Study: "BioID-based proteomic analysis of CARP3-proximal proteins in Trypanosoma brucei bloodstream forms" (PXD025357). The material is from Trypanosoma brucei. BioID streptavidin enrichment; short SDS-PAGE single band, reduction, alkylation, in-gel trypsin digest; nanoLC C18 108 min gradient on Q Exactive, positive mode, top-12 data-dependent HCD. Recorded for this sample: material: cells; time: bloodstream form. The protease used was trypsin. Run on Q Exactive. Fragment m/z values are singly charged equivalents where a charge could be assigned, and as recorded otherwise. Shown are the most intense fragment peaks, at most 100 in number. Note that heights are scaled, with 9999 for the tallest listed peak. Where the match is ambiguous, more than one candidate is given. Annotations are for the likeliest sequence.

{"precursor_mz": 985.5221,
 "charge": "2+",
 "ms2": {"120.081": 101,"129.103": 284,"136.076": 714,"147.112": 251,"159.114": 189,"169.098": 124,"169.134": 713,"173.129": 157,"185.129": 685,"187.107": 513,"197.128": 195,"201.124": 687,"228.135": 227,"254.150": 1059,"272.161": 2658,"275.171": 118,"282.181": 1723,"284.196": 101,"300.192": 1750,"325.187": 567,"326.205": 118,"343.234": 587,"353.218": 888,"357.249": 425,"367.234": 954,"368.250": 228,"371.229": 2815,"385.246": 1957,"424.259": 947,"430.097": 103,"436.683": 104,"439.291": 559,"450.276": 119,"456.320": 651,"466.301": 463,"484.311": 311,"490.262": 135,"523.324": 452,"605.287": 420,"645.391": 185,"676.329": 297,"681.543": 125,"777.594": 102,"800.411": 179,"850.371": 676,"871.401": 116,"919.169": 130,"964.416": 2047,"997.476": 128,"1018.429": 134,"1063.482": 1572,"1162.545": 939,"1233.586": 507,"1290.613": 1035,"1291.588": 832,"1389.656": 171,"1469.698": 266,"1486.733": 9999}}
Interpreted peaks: y1 +K = 147.11, y3 +GA = 275.17, y5 +NT = 490.26, y6 +D = 605.29, y7 +A = 676.33, y8 +C[Propionamide] = 850.37, y9 +N = 964.42, y10 +V = 1063.48, y11 +V = 1162.55, y12 +A = 1233.59, y13 +G = 1290.61, y15 +PV = 1486.73, y16^2+ +L = 800.41, b2 +VS = 187.11, b3 +L = 300.19, b4 +A = 371.23, b5 +L = 484.31, y1-18 = 129.10, y2-17 = 201.12, y15-17 = 1469.70, b2-18 = 169.10, b3-18 = 282.18, b4-18 = 353.22, b5-18 = 466.30, a2 = 159.11, a4 = 343.23, a5 = 456.32, internal PV-28 = 169.13, internal LA = 185.13, internal PV = 197.13, internal VGA = 228.14, internal PVG = 254.15, internal SLA = 272.16, internal PVGA = 325.19, internal LPVG = 367.23, internal SLAL = 385.25, internal PVGAV = 424.26, internal PVGAVV = 523.32
Leading candidate: VSLALPVGAVVNC[Propionamide]ADNTGAK
Reliability: 90%
Also possible: none
Formula: C84H144N24O28S
Calculated monoisotopic mass: 1969.0303 Da
Bond coverage: 15 of 19
Observed mass: 1969.030 Da
Stretches of unproven order: V1-S2, P6-V7, N16-T17, G18-A19